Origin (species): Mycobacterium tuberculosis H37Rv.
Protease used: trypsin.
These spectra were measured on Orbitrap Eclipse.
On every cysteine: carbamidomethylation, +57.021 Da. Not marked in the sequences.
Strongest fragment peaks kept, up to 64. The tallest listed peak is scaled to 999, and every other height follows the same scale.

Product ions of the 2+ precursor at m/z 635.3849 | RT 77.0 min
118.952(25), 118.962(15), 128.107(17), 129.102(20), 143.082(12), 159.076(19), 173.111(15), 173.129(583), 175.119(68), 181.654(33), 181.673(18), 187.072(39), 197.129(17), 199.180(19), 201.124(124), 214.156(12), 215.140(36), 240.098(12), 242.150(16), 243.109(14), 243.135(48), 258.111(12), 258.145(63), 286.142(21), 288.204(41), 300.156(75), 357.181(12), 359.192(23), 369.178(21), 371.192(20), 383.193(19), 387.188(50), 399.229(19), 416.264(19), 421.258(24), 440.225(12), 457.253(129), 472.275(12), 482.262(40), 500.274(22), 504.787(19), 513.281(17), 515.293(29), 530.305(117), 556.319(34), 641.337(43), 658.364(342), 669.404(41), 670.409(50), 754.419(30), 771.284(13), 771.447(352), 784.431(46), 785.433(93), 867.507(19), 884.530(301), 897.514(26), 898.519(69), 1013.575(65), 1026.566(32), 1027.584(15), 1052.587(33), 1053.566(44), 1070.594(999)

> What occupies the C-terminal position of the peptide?
Arginine (R).

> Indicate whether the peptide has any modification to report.
None.

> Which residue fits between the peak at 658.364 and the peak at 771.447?
Peak-to-peak difference 113.083; matches leucine or isoleucine (L/I), residue mass 113.084.

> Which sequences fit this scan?
TVGKLIQNQIR, probability 0.99

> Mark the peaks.
a_2 = 173.129, y_6 = 771.447, y_5 = 658.364, y_7 = 884.530, b_2 = 201.124, y_4 = 530.305, y_1 = 175.119, b_3 = 258.145, y_5-NH3 = 641.337, y_2 = 288.204, y_6-NH3 = 754.419, y_3 = 416.264, y_7-NH3 = 867.507, y_4-NH3 = 513.281, int. IQ = 242.150, int. QN = 243.109, int. IQ-CO = 214.156
Probable second peptide in the scan: LEQLDLVPANR, 2+, precursor 634.35. Ions: b_2 = 243.135, b_3 = 371.192, y_4 = 457.253, y_5 = 556.319, y_6 = 669.404, y_7 = 784.431, y_8 = 897.514